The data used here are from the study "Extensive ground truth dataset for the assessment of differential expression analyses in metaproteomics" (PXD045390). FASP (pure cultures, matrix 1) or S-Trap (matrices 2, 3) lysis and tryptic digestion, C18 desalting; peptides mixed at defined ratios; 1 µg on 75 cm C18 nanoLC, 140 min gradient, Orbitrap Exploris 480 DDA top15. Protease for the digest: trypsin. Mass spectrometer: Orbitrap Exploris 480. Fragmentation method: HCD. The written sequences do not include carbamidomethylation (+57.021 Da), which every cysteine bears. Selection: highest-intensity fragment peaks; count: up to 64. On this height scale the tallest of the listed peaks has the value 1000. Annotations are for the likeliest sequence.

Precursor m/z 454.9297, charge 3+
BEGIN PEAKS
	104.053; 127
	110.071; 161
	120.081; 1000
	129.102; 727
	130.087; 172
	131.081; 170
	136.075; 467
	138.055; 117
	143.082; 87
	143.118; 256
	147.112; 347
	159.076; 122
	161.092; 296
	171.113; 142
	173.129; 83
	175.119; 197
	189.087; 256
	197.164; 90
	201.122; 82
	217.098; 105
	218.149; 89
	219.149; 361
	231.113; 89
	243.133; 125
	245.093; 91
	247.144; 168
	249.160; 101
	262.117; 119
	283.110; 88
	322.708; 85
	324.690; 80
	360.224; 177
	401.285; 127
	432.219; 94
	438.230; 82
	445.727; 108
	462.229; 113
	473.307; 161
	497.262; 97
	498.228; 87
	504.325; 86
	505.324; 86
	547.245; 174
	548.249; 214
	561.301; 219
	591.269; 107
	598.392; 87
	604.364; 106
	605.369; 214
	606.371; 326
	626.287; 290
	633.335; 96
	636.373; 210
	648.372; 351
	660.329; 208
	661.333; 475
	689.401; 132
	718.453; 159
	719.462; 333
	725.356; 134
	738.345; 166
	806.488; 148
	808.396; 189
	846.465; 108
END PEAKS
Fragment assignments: y1 +R = 175.119; y3 +II = 401.285; y5++ +DK = 322.708; y7 +SD = 846.465; y10++ +AGF = 561.301; F immonium = 120.081
Candidate sequences:
  KIAGFSDDKIIR [99%]
Calculated monoisotopic mass: 1361.7667 Da
Backbone bonds with an ion: 5 of 11
Measured neutral mass: 1361.767 Da
Order taken from the database: K1-I2, A3-F5, S6-D7, D8-K9